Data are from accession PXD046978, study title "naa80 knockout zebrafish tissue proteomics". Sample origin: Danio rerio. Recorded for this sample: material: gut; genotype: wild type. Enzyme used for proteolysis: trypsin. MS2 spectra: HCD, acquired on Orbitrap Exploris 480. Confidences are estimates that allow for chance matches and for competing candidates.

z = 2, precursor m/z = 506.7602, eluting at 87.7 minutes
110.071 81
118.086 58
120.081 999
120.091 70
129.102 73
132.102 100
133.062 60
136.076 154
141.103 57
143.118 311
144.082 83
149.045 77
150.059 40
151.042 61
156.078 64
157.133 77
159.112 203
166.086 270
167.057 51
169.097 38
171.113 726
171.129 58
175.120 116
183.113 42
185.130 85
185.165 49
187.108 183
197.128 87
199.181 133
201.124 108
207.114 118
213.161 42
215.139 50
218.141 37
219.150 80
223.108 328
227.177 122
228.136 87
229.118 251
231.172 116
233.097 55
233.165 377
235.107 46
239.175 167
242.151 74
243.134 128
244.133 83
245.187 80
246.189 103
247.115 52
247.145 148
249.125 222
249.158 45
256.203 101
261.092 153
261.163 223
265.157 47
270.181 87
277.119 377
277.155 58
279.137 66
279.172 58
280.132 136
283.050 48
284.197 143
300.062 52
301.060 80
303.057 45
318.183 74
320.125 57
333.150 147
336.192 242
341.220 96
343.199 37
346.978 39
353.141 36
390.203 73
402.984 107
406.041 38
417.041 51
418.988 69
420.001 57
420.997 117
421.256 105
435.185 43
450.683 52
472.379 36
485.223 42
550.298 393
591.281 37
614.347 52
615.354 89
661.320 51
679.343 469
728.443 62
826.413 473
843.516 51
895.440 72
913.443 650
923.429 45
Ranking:
- VSFEEFVR 0.99
Modifications: none | Molecular formula: C47H69N11O14 | Intensity explained: 29% | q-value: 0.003 | Source protein: Amine oxidase (aoc1, A0JMP5) | Organism: Danio rerio | Observed mass: 1011.506 Da | Specificity: one end was not made by the enzyme
Interpreted peaks:
  120.081 immonium F
  159.112 a2
  169.097 b2-H2O
  175.120 y1
  187.108 b2
  421.256 y3
  550.298 y4
  679.343 y5
  826.413 y6
  895.440 y7-H2O
  913.443 y7